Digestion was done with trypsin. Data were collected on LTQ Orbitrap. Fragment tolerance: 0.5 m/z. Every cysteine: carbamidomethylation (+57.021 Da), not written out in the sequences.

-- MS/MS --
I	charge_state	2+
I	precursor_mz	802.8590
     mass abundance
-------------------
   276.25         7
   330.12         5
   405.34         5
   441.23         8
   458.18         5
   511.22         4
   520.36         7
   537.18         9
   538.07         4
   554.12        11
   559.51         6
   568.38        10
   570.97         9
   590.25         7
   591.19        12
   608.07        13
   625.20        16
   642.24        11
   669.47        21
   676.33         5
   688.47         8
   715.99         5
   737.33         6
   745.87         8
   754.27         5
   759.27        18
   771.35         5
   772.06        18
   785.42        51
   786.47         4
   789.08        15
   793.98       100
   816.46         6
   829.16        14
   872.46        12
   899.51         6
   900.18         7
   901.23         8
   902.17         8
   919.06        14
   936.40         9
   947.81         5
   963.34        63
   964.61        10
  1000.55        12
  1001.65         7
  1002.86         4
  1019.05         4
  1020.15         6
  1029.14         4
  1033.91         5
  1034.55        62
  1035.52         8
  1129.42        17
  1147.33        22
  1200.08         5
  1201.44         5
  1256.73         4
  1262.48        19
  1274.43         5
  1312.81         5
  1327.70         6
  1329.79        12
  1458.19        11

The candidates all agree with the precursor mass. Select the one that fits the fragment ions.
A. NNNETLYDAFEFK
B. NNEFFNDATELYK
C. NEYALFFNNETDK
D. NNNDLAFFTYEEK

It is D, NNNDLAFFTYEEK. b and y ion matches: 7 for A, 3 for B, 3 for C and 19 for D.

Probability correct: 0.99
Annotation: 276.25 -> y2; 405.34 -> y3; 441.23 -> b4-NH3; 458.18 -> b4; 554.12 -> b5-NH3; 568.38 -> y4; 570.97 -> b5; 625.20 -> b6-NH3; 642.24 -> b6; 669.47 -> y5; 745.87 -> y12++; 771.35 -> b7-H2O; 789.08 -> b7; 793.98 -> prec-H2O++; 816.46 -> y6; 936.40 -> b8; 963.34 -> y7; 1034.55 -> y8; 1035.52 -> y8 M+1; 1129.42 -> y9-H2O; 1147.33 -> y9; 1262.48 -> y10; 1329.79 -> b11